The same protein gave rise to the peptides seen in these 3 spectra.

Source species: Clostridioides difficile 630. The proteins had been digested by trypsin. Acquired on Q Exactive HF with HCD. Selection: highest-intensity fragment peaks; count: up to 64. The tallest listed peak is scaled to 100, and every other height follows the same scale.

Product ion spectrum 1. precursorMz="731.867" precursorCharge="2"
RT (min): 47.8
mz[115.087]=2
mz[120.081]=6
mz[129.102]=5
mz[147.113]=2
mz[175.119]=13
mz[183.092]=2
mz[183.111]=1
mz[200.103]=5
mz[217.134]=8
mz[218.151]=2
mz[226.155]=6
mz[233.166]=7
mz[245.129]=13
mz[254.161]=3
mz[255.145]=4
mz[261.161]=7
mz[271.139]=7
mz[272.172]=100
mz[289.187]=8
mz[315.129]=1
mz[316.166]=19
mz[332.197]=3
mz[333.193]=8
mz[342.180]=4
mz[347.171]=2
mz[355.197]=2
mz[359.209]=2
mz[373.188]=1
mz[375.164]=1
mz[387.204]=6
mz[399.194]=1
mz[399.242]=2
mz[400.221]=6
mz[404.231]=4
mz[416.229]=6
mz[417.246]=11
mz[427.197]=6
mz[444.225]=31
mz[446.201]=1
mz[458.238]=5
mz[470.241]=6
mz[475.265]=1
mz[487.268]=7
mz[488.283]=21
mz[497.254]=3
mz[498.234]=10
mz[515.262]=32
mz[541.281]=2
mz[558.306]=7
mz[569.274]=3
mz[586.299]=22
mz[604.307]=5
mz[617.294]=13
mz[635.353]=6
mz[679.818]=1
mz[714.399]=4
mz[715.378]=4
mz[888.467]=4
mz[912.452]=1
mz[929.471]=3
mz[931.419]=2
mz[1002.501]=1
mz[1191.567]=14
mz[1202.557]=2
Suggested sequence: FLAENPKEFDPR (very high)
Peak identities: 120.081 Imm-F; 175.119 y1; 233.166 a2; 254.161 y2-H2O; 255.145 y2-NH3; 261.161 b2; 272.172 y2; 315.129 int AEN; 332.197 b3; 355.197 int PKE; 387.204 y3; 617.294 int PKEFD; 888.467 y7; 912.452 b8-NH3; 929.471 b8; 1002.501 y8; 1191.567 b10

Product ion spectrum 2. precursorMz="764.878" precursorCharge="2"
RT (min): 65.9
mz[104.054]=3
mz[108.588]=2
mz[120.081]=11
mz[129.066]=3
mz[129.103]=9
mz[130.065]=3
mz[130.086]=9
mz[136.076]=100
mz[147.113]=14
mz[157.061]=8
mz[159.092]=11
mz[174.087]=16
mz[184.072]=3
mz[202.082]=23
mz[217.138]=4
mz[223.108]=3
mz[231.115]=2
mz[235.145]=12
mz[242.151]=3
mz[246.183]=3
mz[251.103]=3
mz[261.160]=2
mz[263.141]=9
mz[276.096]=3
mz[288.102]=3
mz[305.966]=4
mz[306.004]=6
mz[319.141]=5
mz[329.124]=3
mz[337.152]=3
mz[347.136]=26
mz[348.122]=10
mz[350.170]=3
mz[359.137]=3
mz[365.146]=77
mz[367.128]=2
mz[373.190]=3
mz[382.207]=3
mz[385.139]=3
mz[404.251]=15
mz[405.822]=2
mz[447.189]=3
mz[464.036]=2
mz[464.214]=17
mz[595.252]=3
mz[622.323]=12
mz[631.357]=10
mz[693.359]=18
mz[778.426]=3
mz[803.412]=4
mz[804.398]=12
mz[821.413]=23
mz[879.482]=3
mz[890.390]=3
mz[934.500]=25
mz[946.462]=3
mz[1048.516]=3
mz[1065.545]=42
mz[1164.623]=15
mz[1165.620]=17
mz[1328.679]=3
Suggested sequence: NSYVMIQASMSAVK (very high)
Peak identities: 104.054 Imm-M; 129.103 y1-H2O; 130.086 y1-NH3; 136.076 Imm-Y; 147.113 y1; 174.087 a2; 184.072 b2-H2O; 202.082 b2; 223.108 int SY-CO; 231.115 int VM; 235.145 int YV-CO; 242.151 int IQ; 246.183 y2; 251.103 int SY; 263.141 int YV; 337.152 a3; 347.136 b3-H2O; 348.122 b3-NH3; 350.170 int SYV; 365.146 b3; 373.190 int MIQ; 404.251 y4; 447.189 b4-NH3; 464.214 b4; 595.252 b5; 622.323 y6; 693.359 y7; 803.412 y8-H2O; 804.398 y8-NH3; 821.413 y8; 934.500 y9; 1048.516 y10-NH3; 1065.545 y10; 1164.623 y11; 1165.620 y11 isotope

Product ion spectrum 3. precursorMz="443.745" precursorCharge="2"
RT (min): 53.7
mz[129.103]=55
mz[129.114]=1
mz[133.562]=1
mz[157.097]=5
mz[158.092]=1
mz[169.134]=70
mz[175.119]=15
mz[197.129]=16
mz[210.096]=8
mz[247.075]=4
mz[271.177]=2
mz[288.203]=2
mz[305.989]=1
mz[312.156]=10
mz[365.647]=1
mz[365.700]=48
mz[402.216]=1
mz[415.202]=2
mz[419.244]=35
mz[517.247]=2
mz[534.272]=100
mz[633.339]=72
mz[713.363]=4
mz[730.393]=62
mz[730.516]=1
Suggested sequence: GVPVDMLR (very high)
Peak identities: 129.103 a2; 129.114 Imm-R; 157.097 b2; 158.092 y1-NH3; 169.134 int VP-CO; 175.119 y1; 197.129 int VP; 247.075 int DM; 271.177 y2-NH3; 288.203 y2; 312.156 int PVD; 365.700 y6++; 402.216 y3-NH3; 419.244 y3; 517.247 y4-NH3; 534.272 y4; 633.339 y5; 713.363 y6-NH3; 730.393 y6

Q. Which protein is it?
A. Fructose-1,6-bisphosphate aldolase (fba, Q188J1).

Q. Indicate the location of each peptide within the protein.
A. NSYVMIQASMSAVK (42-55), GVPVDMLR (234-241), FLAENPKEFDPR (268-279).

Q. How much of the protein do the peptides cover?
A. Coverage 11% (34/308 residues).